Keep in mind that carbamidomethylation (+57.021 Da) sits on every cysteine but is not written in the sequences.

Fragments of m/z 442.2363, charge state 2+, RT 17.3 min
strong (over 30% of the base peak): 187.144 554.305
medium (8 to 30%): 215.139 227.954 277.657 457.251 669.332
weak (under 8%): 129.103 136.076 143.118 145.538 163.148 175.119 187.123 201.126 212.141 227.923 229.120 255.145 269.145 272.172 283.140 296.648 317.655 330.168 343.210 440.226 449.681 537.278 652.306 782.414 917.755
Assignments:
| m/z | ion |
|---|---|
| 175.119 | y1 |
| 272.172 | y2 |
| 343.210 | y3 |
| 457.251 | y4 |
| 554.305 | y5 |
| 277.657 | y5(2+) |
| 669.332 | y6 |
| 782.414 | y7 |
| 215.139 | b2 |
| 330.168 | b3 |
| 255.145 | y2-17 |
| 440.226 | y4-17 |
| 537.278 | y5-17 |
| 269.145 | y5-17(2+) |
| 652.306 | y6-17 |
| 187.144 | a2 |
| 229.120 | LD internal |
| 283.140 | PNA internal |
ID: TLDPNAPR [0.99]
PTMs: none; Elemental formula: C37H62N12O13; Theoretical neutral mass: 882.4559 Da; Error: +2.4 ppm; Matched intensity: 88%; Backbone bonds with an ion: 7 of 7; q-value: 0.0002; Source protein: Cytochrome P450 (LOC101707867, G5C9W3); Protein positions: 258-265; Protein's organism: Heterocephalus glaber; Precursor neutral mass: 882.458 Da

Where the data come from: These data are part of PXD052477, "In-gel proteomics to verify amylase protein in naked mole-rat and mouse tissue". Species listed for the study: Mus musculus and Heterocephalus glaber. Sample details: extract: in-gel tryptic digest. Digested with trypsin. Instrument = Orbitrap Exploris 480; fragmentation = HCD.